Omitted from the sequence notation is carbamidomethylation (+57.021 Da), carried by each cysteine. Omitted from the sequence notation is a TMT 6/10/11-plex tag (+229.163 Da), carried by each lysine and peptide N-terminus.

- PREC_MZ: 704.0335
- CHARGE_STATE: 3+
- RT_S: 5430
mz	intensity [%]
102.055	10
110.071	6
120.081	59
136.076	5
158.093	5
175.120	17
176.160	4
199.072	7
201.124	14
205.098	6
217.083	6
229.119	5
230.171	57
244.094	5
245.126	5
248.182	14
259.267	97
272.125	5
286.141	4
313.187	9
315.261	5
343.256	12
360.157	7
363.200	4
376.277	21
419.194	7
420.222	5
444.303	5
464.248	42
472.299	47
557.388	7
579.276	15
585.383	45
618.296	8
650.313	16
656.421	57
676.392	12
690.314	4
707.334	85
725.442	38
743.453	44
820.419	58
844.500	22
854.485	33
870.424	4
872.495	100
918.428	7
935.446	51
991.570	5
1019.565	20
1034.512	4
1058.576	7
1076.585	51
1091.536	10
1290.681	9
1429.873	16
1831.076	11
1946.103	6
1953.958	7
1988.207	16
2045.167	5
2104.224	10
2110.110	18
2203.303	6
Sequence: LEIASEFGVN(deam)LGADTTSR (99%)
Modifications: deamidation on N10; Formula: C88[13C]4H149N22[15N]O33; Calculated mass: 2109.0793 Da; Precursor error: -0.3 ppm; Backbone bonds with an ion: 16 of 17; Order taken from the database: T16-S17
Peaks accounted for: {"b6": 872.495, "y7": 707.334, "imm(F)": 120.081, "y8": 820.419, "b4": 656.421, "whole tag": 230.171, "y9": 935.446, "b8": 1076.585, "b2": 472.299, "b3": 585.383, "b5": 743.453, "y4": 464.248, "b5-H2O": 725.442, "b6-H2O": 854.485, "a6": 844.500, "b7": 1019.565, "y1": 175.120, "y6": 650.313, "y5": 579.276, "internal N(deam)L-CO": 201.124, "b1": 343.256, "y11": 1091.536, "imm(E)": 102.055, "b10": 1290.681, "b8-H2O": 1058.576, "a3": 557.388, "internal SE-H2O": 199.072, "internal FGVN(deam)": 419.194, "y9-NH3": 918.428, "internal SE": 217.083, "internal FG": 205.098, "y1-NH3": 158.093, "internal GAD": 244.094, "y2-NH3": 245.126, "internal GVN(deam)": 272.125, "a1": 315.261, "a2": 444.303, "a7": 991.570, "internal N(deam)L": 229.119, "internal N(deam)LG": 286.141, "y7-NH3": 690.314, "y10": 1034.512, "y3": 363.200}

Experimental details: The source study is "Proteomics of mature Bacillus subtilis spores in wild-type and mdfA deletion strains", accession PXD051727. This sample is of Bacillus subtilis PY79 origin. The sample: strain: PY79; material: mature spores; extract: high pH reversed-phase peptide fraction; fraction: 3. The peptides come from proteins digested with trypsin. Acquisition instrument: Orbitrap Fusion.